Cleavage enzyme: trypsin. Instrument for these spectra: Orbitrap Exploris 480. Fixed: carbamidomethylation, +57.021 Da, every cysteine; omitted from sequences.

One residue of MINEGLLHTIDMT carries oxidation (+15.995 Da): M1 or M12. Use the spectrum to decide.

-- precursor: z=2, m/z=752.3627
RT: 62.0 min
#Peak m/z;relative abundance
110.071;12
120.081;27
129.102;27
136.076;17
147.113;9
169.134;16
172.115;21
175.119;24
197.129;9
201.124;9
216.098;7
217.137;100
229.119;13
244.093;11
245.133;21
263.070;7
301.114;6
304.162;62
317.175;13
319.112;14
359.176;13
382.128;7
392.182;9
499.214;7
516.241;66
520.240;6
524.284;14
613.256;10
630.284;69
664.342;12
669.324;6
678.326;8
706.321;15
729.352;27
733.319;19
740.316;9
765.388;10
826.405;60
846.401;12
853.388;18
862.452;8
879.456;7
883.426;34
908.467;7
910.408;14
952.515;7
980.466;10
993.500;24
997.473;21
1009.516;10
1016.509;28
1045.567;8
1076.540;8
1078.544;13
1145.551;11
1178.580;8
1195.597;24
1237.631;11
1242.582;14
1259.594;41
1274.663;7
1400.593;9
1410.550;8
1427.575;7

The evidence from b2 at 245.133, y9 at 1016.509 and y11 at 1259.594 fits M12 and not M1. Assigned site M12: MINEGLLHTIDM(ox)T.

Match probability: 0.99
Annotated peaks: imm. H = 110.071 | a2 = 217.137 | b2 = 245.133 | int NEG = 301.114 | b3 = 359.176 | y3 = 382.128 | y6-CH4SO = 669.324 | y12-NH3++ = 678.326 | y6 = 733.319 | y7 = 846.401 | b8 = 908.467 | y9-CH4SO = 952.515 | b9 = 1009.516 | y9 = 1016.509 | y10 = 1145.551 | y11-CH4SO = 1195.597 | b11 = 1237.631 | y11 = 1259.594